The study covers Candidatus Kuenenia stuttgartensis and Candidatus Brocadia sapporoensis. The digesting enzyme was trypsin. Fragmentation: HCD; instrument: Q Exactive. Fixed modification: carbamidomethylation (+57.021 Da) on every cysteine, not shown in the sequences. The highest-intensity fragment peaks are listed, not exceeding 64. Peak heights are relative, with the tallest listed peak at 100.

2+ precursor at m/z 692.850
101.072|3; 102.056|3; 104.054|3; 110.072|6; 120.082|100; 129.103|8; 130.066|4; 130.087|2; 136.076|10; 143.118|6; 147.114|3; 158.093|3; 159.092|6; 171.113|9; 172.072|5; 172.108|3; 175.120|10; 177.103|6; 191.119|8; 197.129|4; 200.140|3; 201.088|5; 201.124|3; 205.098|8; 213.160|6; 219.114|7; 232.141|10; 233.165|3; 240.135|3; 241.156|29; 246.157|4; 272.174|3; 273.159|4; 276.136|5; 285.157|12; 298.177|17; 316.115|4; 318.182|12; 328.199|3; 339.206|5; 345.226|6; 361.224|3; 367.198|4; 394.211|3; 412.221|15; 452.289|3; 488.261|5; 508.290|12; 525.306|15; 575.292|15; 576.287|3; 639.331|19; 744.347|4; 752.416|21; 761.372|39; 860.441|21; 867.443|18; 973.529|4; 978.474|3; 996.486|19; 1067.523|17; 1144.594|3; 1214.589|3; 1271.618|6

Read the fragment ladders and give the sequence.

With a charge of 2+, the precursor at m/z 692.850 amounts to 1383.685 Da as a neutral molecule.

The y-ion series, read from the C-terminus, with a start of 19.018 (water plus a proton):
y1 175.120: +156.102 = R
y2 232.141: +57.021 = G
y3 345.226: +113.085 = L/I
y4 508.290: +163.064 = Y
y5 639.331: +131.041 = M
y6 752.416: +113.085 = L/I
y7 867.443: +115.027 = D
y8 996.486: +129.043 = E
y9 1067.523: +71.037 = A
y10 1214.589: +147.066 = F
y11 1271.618: +57.029 = G
From the end of the y ladder to the whole peptide (MH+): 113.07 = L/I

Here is the b series, read from the N-terminus and starting from a proton (1.007):
b2 171.113: +170.106 = a gap, perhaps A + V, or G + L/I
b3 318.182: +147.069 = F

Record: peptide LGFAEDIMYLGR, matched; mass 1383.686 Da, calculated. The steps do not tell L from I, so the letters chosen there are not shown by the ladders.

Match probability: 90%
Ions assigned: 175.120 (y1) | 232.141 (y2) | 345.226 (y3) | 508.290 (y4) | 639.331 (y5) | 752.416 (y6) | 867.443 (y7) | 996.486 (y8) | 1067.523 (y9) | 1214.589 (y10) | 1271.618 (y11) | 171.113 (b2) | 318.182 (b3) | 158.093 (y1-17) | 328.199 (y3-17) | 978.474 (y8-18) | 143.118 (a2) | 177.103 (int GF-28) | 191.119 (int FA-28) | 201.088 (int AE) | 205.098 (int GF) | 219.114 (int FA) | 276.136 (int GFA) | 316.115 (int AED) | 102.056 (imm(E)) | 104.054 (imm(M)) | 120.082 (imm(F)) | 136.076 (imm(Y))